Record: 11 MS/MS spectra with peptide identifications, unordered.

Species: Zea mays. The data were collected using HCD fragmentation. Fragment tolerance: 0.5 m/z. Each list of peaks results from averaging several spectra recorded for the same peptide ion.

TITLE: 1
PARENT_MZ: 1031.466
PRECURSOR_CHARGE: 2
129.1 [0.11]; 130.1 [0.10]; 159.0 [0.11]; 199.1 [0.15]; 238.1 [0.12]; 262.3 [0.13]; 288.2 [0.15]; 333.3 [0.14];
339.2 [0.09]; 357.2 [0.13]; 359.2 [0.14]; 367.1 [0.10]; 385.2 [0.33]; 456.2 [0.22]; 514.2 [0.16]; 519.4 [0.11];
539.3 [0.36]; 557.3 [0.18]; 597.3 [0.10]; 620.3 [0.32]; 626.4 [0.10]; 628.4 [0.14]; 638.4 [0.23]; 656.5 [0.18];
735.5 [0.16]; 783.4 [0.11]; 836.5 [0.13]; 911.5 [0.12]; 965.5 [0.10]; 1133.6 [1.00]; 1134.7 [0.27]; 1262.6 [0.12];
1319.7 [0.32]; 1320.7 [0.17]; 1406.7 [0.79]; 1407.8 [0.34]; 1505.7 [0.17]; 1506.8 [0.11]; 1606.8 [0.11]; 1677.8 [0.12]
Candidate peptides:
1) PTGEATVSGEPAETDTWADK: confident, 99%
Peaks accounted for:
- 129.1: y1-H2O
- 159.0: Imm-W
- 199.1: b2
- 238.1: b3-H2O
- 262.3: y2
- 333.3: y3
- 357.2: a4
- 367.1: b4-H2O
- 385.2: b4
- 456.2: b5
- 519.4: y4
- 539.3: b6-H2O
- 557.3: b6
- 620.3: y5
- 628.4: a7
- 638.4: b7-H2O
- 656.5: b7
- 735.5: y6
- 836.5: y7
- 911.5: b10-H2O
- 965.5: y8
- 1133.6: y10
- 1134.7: y10 iso1
- 1262.6: y11
- 1319.7: y12
- 1320.7: y12 iso1
- 1406.7: y13
- 1407.8: y13 iso1
- 1505.7: y14
- 1506.8: y14 iso1
- 1606.8: y15
- 1677.8: y16

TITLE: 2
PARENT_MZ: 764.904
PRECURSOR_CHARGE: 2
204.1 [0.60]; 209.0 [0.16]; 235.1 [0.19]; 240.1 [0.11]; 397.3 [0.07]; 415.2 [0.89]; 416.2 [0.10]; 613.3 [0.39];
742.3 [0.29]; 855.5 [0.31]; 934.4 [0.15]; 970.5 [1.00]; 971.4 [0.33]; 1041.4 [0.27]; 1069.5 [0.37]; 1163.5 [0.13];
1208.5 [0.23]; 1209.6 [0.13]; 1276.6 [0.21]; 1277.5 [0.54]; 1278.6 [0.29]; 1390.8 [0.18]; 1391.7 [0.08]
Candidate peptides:
1) QPAYVDLEAAPAVGK: fairly confident, 90%
Peaks accounted for:
- 204.1: y2
- 209.0: b2-NH3
- 613.3: y7
- 742.3: y8
- 855.5: y9
- 970.5: y10
- 971.4: y10 iso1
- 1041.4: b10-NH3
- 1069.5: y11
- 1208.5: b12-H2O

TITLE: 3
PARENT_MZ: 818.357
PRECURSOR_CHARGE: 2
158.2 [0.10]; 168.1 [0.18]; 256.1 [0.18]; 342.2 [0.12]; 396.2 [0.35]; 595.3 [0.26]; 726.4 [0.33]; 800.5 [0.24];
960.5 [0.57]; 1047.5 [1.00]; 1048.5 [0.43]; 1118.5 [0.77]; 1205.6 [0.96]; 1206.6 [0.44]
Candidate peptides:
1) QGSSASASSFMYADAR: fairly confident, 90%
Peaks accounted for:
- 158.2: a2 or y1-NH3
- 168.1: b2-H2O
- 256.1: b3-NH3
- 342.2: b4-H2O
- 595.3: y5
- 726.4: y6
- 960.5: y8
- 1047.5: y9
- 1048.5: y9 iso1
- 1118.5: y10
- 1205.6: y11
- 1206.6: y11 iso1

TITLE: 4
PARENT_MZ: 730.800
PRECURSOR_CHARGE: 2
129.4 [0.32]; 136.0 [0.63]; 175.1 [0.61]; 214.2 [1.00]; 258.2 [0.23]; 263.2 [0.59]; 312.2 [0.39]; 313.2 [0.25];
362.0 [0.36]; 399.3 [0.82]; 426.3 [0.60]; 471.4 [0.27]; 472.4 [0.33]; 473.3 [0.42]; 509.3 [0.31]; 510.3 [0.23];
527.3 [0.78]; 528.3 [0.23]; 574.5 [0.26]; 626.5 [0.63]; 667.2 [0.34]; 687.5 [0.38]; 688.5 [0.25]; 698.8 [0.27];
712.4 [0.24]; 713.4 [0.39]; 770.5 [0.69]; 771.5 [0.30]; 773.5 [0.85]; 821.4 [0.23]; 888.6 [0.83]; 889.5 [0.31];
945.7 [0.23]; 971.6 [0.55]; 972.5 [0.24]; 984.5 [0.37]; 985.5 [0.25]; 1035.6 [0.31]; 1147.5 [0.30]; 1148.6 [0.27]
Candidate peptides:
1) M(+15.99)DYM(+15.99)DFVQSHR: confident, 99%
Peaks accounted for:
- 136.0: Imm-Y
- 175.1: y1
- 263.2: b2
- 312.2: y2
- 399.3: y3
- 426.3: b3
- 527.3: y4
- 528.3: y4 iso1
- 626.5: y5
- 773.5: y6
- 888.6: y7
- 889.5: y7 iso1
- 1035.6: y8

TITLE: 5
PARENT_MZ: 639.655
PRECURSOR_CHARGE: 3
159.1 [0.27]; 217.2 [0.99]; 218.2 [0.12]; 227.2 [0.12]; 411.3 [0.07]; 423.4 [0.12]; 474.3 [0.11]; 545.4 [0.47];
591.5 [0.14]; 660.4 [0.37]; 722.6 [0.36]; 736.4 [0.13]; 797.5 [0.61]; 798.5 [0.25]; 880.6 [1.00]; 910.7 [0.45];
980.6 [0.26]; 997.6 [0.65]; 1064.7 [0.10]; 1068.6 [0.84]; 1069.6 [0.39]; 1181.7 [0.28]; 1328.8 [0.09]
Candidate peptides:
1) PFASADFLASLHDLAADR: confident, 99%
Peaks accounted for:
- 217.2: a2
- 227.2: b2-H2O
- 474.3: b5
- 545.4: y5
- 591.5: y11^2
- 660.4: y6
- 722.6: y13^2
- 736.4: b7
- 797.5: y7
- 798.5: y7 iso1
- 910.7: y8 or y17^2
- 980.6: y9-NH3
- 997.6: y9
- 1068.6: y10
- 1069.6: y10 iso1
- 1181.7: y11
- 1328.8: y12

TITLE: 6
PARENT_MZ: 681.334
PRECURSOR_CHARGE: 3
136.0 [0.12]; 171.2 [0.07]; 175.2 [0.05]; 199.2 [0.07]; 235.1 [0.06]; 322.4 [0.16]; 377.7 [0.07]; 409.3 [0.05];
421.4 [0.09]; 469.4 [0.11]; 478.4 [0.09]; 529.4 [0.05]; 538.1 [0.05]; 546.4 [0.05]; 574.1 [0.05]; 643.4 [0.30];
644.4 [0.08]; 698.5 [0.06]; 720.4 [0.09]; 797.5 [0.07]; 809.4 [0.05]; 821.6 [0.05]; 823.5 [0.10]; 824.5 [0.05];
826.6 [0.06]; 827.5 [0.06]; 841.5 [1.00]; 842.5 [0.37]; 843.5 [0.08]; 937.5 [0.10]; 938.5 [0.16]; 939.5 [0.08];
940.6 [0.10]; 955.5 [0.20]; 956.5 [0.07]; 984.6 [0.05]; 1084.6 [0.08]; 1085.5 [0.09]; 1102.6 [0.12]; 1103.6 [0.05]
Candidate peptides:
1) QFHGLDQEFVPTPHYAR: confident, 99%
Peaks accounted for:
- 136.0: Imm-Y
- 175.2: y1
- 322.4: y5^2
- 409.3: y3
- 421.4: y7^2
- 469.4: b8-H2O^2
- 478.4: b8^2
- 546.4: y4
- 643.4: y5
- 644.4: y5 iso1
- 698.5: b6
- 809.4: b7-NH3
- 823.5: y7-H2O
- 826.6: b7
- 841.5: y7
- 842.5: y7 iso1
- 937.5: b8-H2O
- 938.5: b8-NH3
- 939.5: b8-NH3 iso1
- 940.6: y8
- 955.5: b8
- 956.5: b8 iso1
- 1084.6: b9-H2O
- 1085.5: b9-NH3
- 1102.6: b9
- 1103.6: b9 iso1

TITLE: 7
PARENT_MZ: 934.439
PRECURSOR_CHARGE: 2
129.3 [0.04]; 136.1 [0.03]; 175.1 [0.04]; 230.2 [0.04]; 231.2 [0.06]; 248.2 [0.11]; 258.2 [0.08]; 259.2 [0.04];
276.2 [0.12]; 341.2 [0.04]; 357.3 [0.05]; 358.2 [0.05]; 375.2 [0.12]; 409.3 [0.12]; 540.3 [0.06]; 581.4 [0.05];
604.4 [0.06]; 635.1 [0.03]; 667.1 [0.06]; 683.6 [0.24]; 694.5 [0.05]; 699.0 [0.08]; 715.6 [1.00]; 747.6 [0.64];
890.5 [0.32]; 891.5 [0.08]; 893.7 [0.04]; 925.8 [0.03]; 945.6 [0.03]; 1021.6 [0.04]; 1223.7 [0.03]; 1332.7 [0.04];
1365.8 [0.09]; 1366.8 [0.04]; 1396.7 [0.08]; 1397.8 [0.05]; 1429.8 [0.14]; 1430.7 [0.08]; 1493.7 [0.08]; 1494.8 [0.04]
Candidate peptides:
1) QFVPPM(+15.99)M(+15.99)DPVLGDYAR: confident, 99%
Peaks accounted for:
- 136.1: Imm-Y
- 175.1: y1
- 248.2: a2
- 258.2: b2-H2O
- 276.2: b2
- 357.3: b3-H2O
- 375.2: b3
- 409.3: y3
- 581.4: y5
- 694.5: y6
- 699.0: y12^2
- 747.6: y13^2
- 890.5: y8
- 891.5: y8 iso1
- 1396.7: y12
- 1397.8: y12 iso1
- 1493.7: y13
- 1494.8: y13 iso1

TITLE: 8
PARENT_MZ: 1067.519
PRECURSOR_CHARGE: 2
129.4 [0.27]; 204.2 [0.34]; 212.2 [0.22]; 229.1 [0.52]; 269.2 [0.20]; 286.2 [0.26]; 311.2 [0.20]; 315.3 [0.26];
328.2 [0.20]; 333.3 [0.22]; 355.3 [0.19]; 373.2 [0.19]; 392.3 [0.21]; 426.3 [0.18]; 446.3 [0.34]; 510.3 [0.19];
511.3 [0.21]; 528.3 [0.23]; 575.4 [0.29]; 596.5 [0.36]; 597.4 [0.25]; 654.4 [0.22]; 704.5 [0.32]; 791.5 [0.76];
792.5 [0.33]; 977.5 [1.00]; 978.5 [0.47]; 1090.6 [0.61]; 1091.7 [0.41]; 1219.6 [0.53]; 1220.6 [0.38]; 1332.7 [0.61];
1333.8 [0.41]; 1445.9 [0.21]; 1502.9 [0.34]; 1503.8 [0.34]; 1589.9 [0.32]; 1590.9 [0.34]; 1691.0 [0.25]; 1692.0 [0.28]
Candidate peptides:
1) NNGSATSGLLEIWSEELEGK: confident, 99%
Peaks accounted for:
- 204.2: y2
- 212.2: b2-NH3
- 229.1: b2
- 269.2: b3-NH3
- 286.2: b3
- 315.3: y3-H2O
- 333.3: y3
- 355.3: b4-H2O
- 373.2: b4
- 426.3: b5-H2O
- 446.3: y4
- 528.3: b6-NH3
- 575.4: y5
- 704.5: y6
- 791.5: y7
- 792.5: y7 iso1
- 977.5: y8
- 978.5: y8 iso1
- 1090.6: y9
- 1091.7: y9 iso1
- 1219.6: y10
- 1220.6: y10 iso1
- 1332.7: y11
- 1333.8: y11 iso1
- 1445.9: y12
- 1502.9: y13
- 1503.8: y13 iso1
- 1589.9: y14
- 1590.9: y14 iso1
- 1691.0: y15
- 1692.0: y15 iso1

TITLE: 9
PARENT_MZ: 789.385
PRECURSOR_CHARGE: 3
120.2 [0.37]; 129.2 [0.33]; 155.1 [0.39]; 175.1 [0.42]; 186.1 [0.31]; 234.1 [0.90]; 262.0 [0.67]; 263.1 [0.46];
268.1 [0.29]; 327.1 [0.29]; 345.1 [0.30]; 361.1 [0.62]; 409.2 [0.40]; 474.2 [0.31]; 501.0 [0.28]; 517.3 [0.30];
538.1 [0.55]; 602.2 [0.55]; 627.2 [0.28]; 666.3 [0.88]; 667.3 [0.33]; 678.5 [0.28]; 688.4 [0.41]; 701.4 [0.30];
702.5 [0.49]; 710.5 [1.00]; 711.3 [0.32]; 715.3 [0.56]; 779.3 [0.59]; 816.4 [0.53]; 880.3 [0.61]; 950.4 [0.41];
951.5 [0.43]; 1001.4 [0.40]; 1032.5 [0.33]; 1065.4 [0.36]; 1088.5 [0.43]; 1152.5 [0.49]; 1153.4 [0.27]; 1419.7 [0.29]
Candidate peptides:
1) NFVGQAAATSPGLSGQTIQESM(+15.99)R: confident, 99%
Peaks accounted for:
- 120.2: Imm-F
- 175.1: y1
- 234.1: a2
- 262.0: b2
- 345.1: b7^2
- 361.1: b3
- 409.2: y3
- 538.1: y4
- 666.3: y5
- 667.3: y5 iso1
- 688.4: b7
- 701.4: y13-H2O^2
- 710.5: y13^2
- 779.3: y6
- 880.3: y7
- 1065.4: y9
- 1152.5: y10
- 1153.4: y10 iso1
- 1419.7: y13

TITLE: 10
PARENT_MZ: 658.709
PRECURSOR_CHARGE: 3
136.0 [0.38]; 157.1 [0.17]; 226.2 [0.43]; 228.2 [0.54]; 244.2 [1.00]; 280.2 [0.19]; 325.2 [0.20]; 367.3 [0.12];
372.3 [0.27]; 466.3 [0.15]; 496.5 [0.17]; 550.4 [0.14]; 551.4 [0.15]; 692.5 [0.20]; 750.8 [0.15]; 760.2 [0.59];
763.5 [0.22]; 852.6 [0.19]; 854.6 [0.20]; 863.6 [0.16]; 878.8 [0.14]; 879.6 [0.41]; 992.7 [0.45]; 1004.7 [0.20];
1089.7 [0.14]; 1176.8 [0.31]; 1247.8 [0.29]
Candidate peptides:
1) LNNNGTLAALLQHELKPK: fairly confident, 90%
Peaks accounted for:
- 226.2: y2-H2O
- 228.2: b2
- 244.2: y2
- 325.2: b3-NH3
- 372.3: y3
- 760.2: y14^2
- 879.6: y7
- 992.7: y8
- 1176.8: y10
- 1247.8: y11

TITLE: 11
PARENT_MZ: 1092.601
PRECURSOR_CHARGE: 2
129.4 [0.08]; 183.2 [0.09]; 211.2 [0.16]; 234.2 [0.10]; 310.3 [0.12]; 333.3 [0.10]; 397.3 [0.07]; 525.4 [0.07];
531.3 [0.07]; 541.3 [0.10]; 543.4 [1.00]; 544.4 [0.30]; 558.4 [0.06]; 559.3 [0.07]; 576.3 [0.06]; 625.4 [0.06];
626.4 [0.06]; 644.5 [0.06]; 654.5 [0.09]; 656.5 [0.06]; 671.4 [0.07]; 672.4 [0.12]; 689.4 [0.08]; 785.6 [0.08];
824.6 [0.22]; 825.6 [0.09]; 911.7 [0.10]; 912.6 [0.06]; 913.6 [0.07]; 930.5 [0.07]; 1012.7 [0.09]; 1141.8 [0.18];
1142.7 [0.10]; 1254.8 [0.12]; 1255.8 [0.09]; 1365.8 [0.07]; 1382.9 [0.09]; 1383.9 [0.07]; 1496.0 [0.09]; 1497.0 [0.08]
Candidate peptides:
1) LGGM(+15.99)NSLLQIETSPAIPLVSK: confident, 99%
Peaks accounted for:
- 211.2: b3-NH3
- 234.2: y2
- 333.3: y3
- 525.4: y5-H2O
- 543.4: y5
- 544.4: y5 iso1
- 558.4: b6-H2O
- 559.3: b6-NH3
- 576.3: b6
- 656.5: y6
- 671.4: b7-H2O
- 672.4: b7-NH3
- 689.4: b7
- 785.6: b8-NH3
- 824.6: y8
- 825.6: y8 iso1
- 911.7: y9
- 913.6: b9-NH3
- 930.5: b9
- 1012.7: y10
- 1141.8: y11
- 1142.7: y11 iso1
- 1254.8: y12
- 1255.8: y12 iso1
- 1365.8: y13-NH3
- 1382.9: y13
- 1383.9: y13 iso1
- 1496.0: y14
- 1497.0: y14 iso1